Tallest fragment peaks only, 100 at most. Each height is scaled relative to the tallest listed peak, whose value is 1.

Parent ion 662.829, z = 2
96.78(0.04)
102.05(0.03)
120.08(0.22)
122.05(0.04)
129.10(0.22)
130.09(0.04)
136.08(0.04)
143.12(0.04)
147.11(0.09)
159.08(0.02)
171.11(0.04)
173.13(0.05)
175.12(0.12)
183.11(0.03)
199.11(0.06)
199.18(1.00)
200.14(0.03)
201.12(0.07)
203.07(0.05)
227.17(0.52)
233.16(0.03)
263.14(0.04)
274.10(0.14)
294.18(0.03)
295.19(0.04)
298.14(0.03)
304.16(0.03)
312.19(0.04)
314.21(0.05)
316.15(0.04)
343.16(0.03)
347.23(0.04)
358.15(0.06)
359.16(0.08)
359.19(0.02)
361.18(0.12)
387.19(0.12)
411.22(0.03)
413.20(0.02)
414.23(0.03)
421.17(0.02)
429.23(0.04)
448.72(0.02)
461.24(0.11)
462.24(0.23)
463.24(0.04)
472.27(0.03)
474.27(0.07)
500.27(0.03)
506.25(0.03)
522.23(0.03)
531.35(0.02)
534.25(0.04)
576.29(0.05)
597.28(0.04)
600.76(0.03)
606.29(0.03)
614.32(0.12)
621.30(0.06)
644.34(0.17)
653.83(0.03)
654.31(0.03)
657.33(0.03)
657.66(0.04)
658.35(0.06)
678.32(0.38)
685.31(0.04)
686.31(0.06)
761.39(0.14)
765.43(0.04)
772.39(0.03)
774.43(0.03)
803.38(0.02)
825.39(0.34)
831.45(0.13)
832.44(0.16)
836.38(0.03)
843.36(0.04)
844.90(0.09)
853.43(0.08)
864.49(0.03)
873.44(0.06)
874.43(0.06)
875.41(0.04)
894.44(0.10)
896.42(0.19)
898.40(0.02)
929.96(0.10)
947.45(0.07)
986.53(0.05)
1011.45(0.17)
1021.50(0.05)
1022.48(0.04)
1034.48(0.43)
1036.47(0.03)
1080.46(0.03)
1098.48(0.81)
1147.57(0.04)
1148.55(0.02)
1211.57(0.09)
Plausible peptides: {"ILSDAFGM(ox)IGER": "confident"}
PTMs: oxidation on M8; Elemental formula: C57H93N15O19S; Monoisotopic mass: 1323.6493 Da; Matched intensity: 65%; Neutral mass: 1323.643 Da
Annotated peaks: {"199.18": "a2", "1098.48": "y10", "227.17": "b2", "1034.48": "y10-CH4SO", "678.32": "y6", "825.39": "y7", "120.08": "F immonium", "896.42": "y8", "1011.45": "y9", "274.10": "SDA internal", "761.39": "y7-CH4SO", "175.12": "y1", "387.19": "LSDA internal", "614.32": "y6-CH4SO", "361.18": "y3", "1211.57": "y11", "201.12": "LS internal", "474.27": "y4", "947.45": "y9-CH4SO", "621.30": "y5", "314.21": "b3", "203.07": "SD internal", "1021.50": "b10", "173.13": "LS-CO internal", "1147.57": "y11-CH4SO", "143.12": "IG-CO internal", "171.11": "IG internal", "316.15": "LSD internal", "429.23": "b4", "597.28": "y11-H2O++", "298.14": "LSD-H2O internal", "183.11": "LS-H2O internal", "653.83": "precursor-H2O++", "102.05": "E immonium", "500.27": "b5", "606.29": "y11++", "654.31": "precursor-NH3++", "304.16": "y2", "411.22": "b4-H2O", "421.17": "SDAF internal", "413.20": "y7++", "448.72": "y8++"}

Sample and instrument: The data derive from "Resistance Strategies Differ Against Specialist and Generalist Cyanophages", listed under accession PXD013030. Conditions of this sample: organism: Synechococcus; treatment: cyanophage infection. Cleaved with trypsin. Run on Q Exactive, fragmented with HCD.